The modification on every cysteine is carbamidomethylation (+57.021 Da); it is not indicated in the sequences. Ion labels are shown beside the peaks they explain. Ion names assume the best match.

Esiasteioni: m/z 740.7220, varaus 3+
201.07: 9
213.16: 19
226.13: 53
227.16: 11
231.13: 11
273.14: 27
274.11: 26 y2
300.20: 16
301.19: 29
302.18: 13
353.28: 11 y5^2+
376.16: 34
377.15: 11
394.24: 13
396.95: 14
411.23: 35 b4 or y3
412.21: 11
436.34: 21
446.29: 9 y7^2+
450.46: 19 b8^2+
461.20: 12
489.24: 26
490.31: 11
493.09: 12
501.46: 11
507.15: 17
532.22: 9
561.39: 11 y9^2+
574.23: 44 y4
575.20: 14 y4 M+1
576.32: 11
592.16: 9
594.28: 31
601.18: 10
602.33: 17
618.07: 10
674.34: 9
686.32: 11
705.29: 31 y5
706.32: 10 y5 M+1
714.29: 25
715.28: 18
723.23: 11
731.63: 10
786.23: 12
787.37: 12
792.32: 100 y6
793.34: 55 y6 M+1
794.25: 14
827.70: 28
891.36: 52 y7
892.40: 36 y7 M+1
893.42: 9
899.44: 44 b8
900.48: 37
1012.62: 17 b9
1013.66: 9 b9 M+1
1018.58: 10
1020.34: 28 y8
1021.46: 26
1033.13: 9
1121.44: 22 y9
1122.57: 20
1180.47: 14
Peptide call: GKPKPDYLISTEVSMYHVR
How sure: high
PTMs: none
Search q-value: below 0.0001
Taxon: Bacillus subtilis
Observed mass: 2219.144 Da
Residues whose order the peaks leave open: G1-L8, Y16-H17, V18-R19

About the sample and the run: Organism: Bacillus subtilis subsp. subtilis NCIB 3610 = ATCC 6051 = DSM 10. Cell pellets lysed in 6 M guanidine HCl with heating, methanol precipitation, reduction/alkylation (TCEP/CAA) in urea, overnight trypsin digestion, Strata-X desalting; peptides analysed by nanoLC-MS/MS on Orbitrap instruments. Enzyme used for proteolysis: trypsin. Fragmented by HCD. Low-resolution MS/MS; allow 0.5 m/z on fragment masses.